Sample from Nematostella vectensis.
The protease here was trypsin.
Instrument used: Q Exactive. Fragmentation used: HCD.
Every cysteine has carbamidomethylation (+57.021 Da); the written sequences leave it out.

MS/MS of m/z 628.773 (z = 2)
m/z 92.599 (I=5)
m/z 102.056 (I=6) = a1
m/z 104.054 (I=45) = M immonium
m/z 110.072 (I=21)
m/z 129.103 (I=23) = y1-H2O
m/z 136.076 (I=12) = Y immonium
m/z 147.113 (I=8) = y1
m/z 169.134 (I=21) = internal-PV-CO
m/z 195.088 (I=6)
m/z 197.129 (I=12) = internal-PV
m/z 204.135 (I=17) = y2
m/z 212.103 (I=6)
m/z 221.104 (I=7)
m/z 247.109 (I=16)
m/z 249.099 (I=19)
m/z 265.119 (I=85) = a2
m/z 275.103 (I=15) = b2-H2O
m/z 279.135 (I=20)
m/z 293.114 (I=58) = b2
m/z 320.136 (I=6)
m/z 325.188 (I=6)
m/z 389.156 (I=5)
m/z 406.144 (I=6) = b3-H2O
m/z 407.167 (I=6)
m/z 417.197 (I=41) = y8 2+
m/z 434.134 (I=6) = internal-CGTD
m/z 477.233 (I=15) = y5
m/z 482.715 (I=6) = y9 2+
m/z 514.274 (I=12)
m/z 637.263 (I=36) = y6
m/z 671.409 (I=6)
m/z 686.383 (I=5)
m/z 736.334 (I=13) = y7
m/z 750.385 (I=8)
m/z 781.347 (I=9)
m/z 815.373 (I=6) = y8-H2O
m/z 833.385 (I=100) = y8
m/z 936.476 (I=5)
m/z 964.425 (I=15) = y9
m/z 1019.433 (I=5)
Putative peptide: EYMPVCGTDGK (confidence 0.99)
Neutral mass: 1255.531 Da | Residues the ladder does not order: E1-Y2, G7-D9